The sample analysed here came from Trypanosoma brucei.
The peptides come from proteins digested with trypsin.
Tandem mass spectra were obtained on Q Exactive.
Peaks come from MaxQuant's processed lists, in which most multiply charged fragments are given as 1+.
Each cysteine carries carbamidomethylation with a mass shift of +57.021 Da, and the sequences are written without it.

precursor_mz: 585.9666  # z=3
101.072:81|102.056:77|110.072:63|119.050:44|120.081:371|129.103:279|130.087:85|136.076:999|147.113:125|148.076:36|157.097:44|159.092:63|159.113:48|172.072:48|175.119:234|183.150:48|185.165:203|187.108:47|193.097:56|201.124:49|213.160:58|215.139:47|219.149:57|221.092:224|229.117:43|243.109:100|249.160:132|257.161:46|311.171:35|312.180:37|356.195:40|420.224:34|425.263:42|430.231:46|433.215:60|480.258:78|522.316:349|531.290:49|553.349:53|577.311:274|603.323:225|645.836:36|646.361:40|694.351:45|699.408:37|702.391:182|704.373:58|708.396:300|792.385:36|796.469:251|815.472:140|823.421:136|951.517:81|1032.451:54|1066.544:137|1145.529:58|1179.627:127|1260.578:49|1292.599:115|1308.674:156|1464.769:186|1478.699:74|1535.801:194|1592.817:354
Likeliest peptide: YGAGVEIDKDWPLHR (very high)
Precursor mass error: +2.2 ppm | Share of listed intensity explained: 55% | Protein: Dolichol-phosphate mannosyltransferase subunit 1 (Tb10.70.2610, Q38BE0) | Position in protein: 127-141 | Measured neutral mass: 1754.878 Da
What each peak is: 102.056 E immonium, 110.072 H immonium, 129.103 internal-GV-CO, 136.076 Y immonium, 157.097 internal-GV, 159.092 W immonium, 175.119 y1, 193.097 a2, 201.124 internal-VE-CO, 221.092 b2, 229.117 internal-VE, 312.180 y2, 425.263 y3, 522.316 y4, 645.836 y10-H2O^2, 704.373 y11^2, 708.396 y5, 823.421 y6, 951.517 y7, 1066.544 y8, 1179.627 y9, 1308.674 y10, 1464.769 y12, 1535.801 y13, 1592.817 y14